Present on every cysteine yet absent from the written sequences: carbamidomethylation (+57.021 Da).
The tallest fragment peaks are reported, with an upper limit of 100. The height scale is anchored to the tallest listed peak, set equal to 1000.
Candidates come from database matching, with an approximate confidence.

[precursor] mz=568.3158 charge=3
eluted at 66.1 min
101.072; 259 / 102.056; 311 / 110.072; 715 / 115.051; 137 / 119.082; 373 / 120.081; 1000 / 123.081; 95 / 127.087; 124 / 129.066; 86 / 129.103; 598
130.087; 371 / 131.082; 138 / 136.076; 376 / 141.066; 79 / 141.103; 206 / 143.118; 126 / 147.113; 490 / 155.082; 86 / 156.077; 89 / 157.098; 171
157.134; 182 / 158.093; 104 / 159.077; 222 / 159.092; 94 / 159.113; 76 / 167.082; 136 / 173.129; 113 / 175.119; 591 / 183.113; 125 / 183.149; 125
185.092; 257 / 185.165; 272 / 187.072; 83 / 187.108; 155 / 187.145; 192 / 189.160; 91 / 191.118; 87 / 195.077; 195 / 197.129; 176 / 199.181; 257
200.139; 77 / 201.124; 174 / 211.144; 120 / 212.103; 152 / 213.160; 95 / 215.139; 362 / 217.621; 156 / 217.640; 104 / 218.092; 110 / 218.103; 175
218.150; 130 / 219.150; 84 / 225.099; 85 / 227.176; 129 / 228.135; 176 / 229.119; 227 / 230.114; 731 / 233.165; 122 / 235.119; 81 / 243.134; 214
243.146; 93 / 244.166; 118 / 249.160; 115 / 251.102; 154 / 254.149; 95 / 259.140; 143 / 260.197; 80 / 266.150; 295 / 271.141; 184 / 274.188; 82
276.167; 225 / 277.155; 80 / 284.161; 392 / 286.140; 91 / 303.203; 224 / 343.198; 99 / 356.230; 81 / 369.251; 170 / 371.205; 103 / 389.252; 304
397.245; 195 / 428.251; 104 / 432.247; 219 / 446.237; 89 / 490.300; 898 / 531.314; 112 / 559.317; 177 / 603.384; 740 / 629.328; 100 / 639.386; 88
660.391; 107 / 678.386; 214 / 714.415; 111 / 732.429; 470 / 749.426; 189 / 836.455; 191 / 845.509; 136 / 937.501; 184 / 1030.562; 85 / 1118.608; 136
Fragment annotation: 175.12 [y1+], 276.17 [y2+], 389.25 [y3+], 490.30 [y4+], 603.38 [y5+], 732.43 [y6+], 845.51 [y7+], 1118.61 [y10+], 230.11 [b2+], 343.20 [b3+], 158.09 [y1-NH3+], 259.14 [y2-NH3+], 714.42 [y6-H2O+], 212.10 [b2-H2O+], 101.07 [imm Q], 102.06 [imm E]
Possible sequences:
#1 TQLK[GG]GSELEITLTR	firm
Modified residues: a diglycine remnant of ubiquitin on K4; Monoisotopic mass: 1701.9261 Da; Precursor mass error: -0.3 ppm; Bonds covered: 10 of 13; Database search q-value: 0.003; Protein match: Isoleucine--tRNA ligase, cytoplasmic (IARS1, P41252); Position in protein: 1058-1071; Measured neutral mass: 1701.926 Da

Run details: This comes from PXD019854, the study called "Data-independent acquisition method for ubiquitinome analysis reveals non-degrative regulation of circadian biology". The sample was obtained from Homo sapiens. The sample: strain: U2OS; material: cells; treatment: MG132 (proteasome inhibitor); dose: 10 µM; time: 4 h; medium: DMEM with 10% fetal bovine serum; extract: diGly (K-ε-GG) antibody enrichment; fraction: pool P1. Cleavage enzyme: trypsin. Spectra were acquired by HCD fragmentation; the instrument was Q Exactive.